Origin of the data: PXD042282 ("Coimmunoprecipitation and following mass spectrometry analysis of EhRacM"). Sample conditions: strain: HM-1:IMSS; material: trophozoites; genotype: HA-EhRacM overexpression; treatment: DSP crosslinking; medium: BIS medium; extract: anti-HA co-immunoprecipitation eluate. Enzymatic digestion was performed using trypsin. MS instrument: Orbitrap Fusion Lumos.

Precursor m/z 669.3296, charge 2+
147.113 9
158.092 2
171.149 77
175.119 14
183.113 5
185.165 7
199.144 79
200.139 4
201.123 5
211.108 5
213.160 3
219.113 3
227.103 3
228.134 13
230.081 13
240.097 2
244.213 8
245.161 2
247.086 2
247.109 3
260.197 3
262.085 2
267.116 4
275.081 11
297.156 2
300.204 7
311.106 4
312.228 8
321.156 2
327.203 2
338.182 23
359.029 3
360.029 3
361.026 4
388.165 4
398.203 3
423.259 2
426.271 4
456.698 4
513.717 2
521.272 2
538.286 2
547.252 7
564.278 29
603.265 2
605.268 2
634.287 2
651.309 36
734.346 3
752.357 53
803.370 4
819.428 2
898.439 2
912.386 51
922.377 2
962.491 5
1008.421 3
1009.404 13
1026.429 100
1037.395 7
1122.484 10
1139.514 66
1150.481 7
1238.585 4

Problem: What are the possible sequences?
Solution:
- VVINC(+57.02)TSPEYR [secure, 99%]

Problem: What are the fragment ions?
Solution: y(1) 175.119; y(2) 338.182; y(4) 564.278; y(5) 651.309; y(6) 752.357; y(7) 912.386; y(7)++ 456.698; y(8) 1026.429; y(8)++ 513.717; y(9) 1139.514; y(10) 1238.585; b(2) 199.144; b(3) 312.228; b(4) 426.271; y(1)-NH3 158.092; y(2)-NH3 321.156; y(4)-NH3 547.252; y(5)-NH3 634.287; y(6)-H2O 734.346; y(8)-H2O 1008.421; y(8)-NH3 1009.404; y(9)-NH3 1122.484; a(2) 171.149; VI-CO internal 185.165; IN-CO internal 200.139; VI internal 213.160; PE internal 227.103; IN internal 228.134; NC(+57.02)-CO internal 247.086; C(+57.02)T internal 262.085; NC(+57.02) internal 275.081; VIN internal 327.203; INC(+57.02) internal 388.165

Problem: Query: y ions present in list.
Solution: y1, y2, y4, y5, y6, y7, y8, y9 and y10.

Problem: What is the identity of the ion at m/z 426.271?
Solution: m/z 426.271: b(4), the first 4 residues (VVIN), charge 1+.

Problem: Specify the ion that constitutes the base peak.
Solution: You are looking at y(8) at m/z 1026.429, which corresponds to the last 8 residues (NCTSPEYR), charge 1+.